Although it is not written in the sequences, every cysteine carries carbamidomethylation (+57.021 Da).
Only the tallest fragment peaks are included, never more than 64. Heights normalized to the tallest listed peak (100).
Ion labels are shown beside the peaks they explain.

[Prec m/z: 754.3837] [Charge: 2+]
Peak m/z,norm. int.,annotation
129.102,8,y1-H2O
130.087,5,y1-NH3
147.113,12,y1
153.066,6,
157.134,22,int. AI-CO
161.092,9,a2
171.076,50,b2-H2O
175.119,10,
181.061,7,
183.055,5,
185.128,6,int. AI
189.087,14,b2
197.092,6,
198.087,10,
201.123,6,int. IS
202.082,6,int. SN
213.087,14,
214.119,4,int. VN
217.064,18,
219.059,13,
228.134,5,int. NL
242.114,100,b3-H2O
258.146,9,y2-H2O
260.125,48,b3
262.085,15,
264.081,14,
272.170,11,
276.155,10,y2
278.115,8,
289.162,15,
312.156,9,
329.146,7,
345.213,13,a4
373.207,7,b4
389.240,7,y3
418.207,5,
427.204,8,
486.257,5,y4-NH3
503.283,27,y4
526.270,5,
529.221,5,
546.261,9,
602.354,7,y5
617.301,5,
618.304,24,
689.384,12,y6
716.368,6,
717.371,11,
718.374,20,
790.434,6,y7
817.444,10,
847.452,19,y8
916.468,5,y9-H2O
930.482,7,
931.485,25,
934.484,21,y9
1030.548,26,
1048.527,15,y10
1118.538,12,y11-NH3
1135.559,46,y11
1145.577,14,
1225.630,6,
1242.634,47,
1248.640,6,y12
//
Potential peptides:
1. STAISNSGTSVNLEK [very high]
Calculated monoisotopic mass: 1506.7526 Da
Precursor error: +0.2 ppm
Cleavages seen: 13 of 14
Protein match: Abasic site processing protein HMCES (SFRICE_000624, A0A2H1WI39)
Protein positions: 589-603
Species: Spodoptera frugiperda
Observed mass: 1506.753 Da

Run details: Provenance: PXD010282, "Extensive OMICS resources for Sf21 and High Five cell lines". Organisms in this study: Spodoptera frugiperda and Trichoplusia ni. Sample conditions: strain: Sf21; material: cells; extract: tryptic peptides, high pH reversed-phase prefractionated; method: MaxQuant Andromeda peak list, HCD FTMS. For digestion, trypsin was used. Fragment m/z values are singly charged equivalents where a charge could be assigned, and as recorded otherwise.